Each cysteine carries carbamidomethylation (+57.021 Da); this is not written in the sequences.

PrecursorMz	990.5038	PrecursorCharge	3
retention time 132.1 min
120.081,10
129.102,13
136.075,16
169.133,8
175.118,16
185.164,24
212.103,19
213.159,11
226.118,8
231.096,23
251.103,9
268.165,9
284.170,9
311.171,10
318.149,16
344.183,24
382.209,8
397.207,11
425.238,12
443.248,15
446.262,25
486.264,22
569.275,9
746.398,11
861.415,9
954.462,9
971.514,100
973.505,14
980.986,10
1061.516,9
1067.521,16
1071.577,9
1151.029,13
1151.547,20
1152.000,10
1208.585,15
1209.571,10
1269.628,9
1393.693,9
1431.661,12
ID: IVTEILPVAEFYYAEDYHQQYLHK
Confidence: 60%
Runners-up: anything else (prob. 40%)
Precursor neutral mass: 2968.490 Da
Marked peaks:
- y2, 284.170
- y11, 1431.661
- y18++, 1151.029
- b2, 213.159
- b4, 443.248
- y1-H2O, 129.102
- b4-H2O, 425.238
- a2, 185.164
- imm F, 120.081
- imm Y, 136.075

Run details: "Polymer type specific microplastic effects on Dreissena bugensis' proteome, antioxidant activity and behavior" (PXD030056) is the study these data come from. Sample origin: Dreissena rostriformis bugensis. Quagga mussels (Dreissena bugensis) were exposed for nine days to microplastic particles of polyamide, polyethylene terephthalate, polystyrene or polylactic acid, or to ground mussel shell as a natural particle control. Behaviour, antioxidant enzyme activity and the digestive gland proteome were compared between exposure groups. Recorded for this sample: material: digestive gland. The digest was prepared with trypsin. Data were collected on Q Exactive HF-X.